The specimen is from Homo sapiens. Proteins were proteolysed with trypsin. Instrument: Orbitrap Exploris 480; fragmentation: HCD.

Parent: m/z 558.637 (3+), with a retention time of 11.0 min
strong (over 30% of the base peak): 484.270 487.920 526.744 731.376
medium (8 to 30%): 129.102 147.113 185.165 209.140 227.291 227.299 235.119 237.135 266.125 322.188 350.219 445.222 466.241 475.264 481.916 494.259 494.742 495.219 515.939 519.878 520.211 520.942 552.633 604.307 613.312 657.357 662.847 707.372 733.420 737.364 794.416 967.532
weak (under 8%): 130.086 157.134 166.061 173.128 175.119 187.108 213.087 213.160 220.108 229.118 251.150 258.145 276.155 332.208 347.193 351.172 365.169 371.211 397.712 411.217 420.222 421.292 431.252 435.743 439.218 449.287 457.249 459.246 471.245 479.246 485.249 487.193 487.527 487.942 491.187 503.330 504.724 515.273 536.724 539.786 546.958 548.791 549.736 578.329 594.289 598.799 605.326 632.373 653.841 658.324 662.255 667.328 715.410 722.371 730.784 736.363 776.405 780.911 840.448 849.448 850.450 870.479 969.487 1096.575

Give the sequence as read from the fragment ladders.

The 3+ precursor at m/z 558.637 corresponds to a neutral mass of 1672.889 Da.

y ions read from the C-terminal end; the starting point is water plus a proton (19.018):
y1 147.113: +128.095 = K
y? 503.330: +356.217 = a gap that this step does not resolve
y? 632.373: +129.043 = E
y? 733.420: +101.047 = T
y? 870.479: +137.059 = H
y? 967.532: +97.053 = P
y? 1096.575: +129.043 = E
From the final y ion to the whole peptide (MH+): 577.32 = a gap that this step does not resolve

With a proton (1.007) as the starting point, the b ladder from the N-terminus reads:
b2 213.160: +212.153 = maybe L/I + V; order not shown
b3 350.219: +137.059 = H
b4 449.287: +99.068 = V
b5 578.329: +129.042 = E
b6 707.372: +129.043 = E

That gives [gap 212.153]HVEEPHTE[gap 356.217]K; these steps do not settle the rest.

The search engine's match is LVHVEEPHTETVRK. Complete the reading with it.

The gap of 212.153 is LV, calculated 212.152.
The gap of 356.217 is TVR, calculated 356.217.
Calculated mass 1672.890 Da; observed 1672.889 Da.

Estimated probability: 99%
Annotated peaks: 487.92 is y(12)(3+), 484.27 is y(8)(2+), 731.38 is y(12)(2+), 662.85 is y(11)(2+), 185.17 is a(2), 350.22 is b(3), 733.42 is y(6), 552.63 is parent-H2O(3+), 475.26 is y(8)-H2O(2+), 613.31 is y(10)(2+), 495.22 is HVEE internal, 147.11 is y(1), 520.94 is y(13)(3+), 707.37 is b(6), 129.10 is y(1)-H2O, 967.53 is y(8), 604.31 is y(10)-H2O(2+), 632.37 is y(5), 213.16 is b(2), 471.25 is b(8)(2+), 653.84 is y(11)-H2O(2+), 130.09 is y(1)-NH3, 435.74 is y(7)(2+), 715.41 is y(6)-H2O, 449.29 is b(4), 722.37 is y(12)-H2O(2+), 539.79 is y(9)-H2O(2+), 503.33 is y(4), 1096.58 is y(9), 870.48 is y(7), 780.91 is y(13)(2+), 548.79 is y(9)(2+), 578.33 is b(5), 332.21 is b(3)-H2O, 421.29 is a(4)
Likely also present: AGHIAWTSSGK (2+), giving 266.13 is b(3), 479.25 is y(5), 736.36 is y(7), 849.45 is y(8)